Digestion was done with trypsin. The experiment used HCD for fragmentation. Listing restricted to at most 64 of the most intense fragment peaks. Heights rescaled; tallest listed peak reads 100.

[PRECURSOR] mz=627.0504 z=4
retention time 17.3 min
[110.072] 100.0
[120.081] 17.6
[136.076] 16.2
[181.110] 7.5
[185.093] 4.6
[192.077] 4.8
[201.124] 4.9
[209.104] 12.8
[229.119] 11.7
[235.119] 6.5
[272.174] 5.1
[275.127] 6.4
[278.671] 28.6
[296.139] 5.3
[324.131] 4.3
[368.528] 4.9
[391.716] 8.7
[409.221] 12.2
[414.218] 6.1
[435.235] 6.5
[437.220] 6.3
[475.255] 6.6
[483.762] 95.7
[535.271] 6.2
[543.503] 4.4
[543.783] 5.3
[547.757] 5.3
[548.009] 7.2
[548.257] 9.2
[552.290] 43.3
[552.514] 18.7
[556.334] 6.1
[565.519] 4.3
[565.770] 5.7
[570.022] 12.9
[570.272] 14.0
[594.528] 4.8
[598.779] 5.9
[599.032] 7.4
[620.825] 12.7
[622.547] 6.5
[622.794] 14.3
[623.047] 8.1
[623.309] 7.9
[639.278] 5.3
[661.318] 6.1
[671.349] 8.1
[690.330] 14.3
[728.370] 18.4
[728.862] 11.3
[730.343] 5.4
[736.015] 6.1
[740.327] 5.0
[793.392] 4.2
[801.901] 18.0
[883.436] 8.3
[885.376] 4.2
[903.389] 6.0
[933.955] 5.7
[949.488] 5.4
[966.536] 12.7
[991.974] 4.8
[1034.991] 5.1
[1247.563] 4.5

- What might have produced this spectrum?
    LDAHSDTYFNTHHPSPEQRPR | confident, 99%

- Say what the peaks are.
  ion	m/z
Imm-H	110.072
y8^2	483.762
y9^2	552.290
y4^2	278.671
y12^2	728.370
y13^2	801.901
Imm-F	120.081
Imm-Y	136.076
precursor-NH3^4	622.794
y17^3	690.330
y19^4+i	570.272
y19^4	570.022
int AH	209.104
y10^2	620.825
a4	409.221
b2	229.119
y6^2	391.716
y14^2	883.436
precursor-NH3^4+i	623.047
y11^2	671.349
int AH-CO	181.110
y20^4+i	599.032
y8-NH3^2	475.255
int HP	235.119
precursor-H2O^4	622.547
y7^2	435.235
int HH	275.127
b4	437.220
y10^3	414.218
y18^3	736.015
y16^3	661.318
y4	556.334
b8	903.389
y20^4	598.779
y15^2	933.955
y8-NH3	949.488
int AHS	296.139
y9-NH3^2	543.783
b6	639.278
y17^2	1034.991
y2	272.174
b7	740.327
a2	201.124
y9^3	368.528
int PS	185.093
int DAH	324.131
b8-H2O	885.376
y13-NH3^2	793.392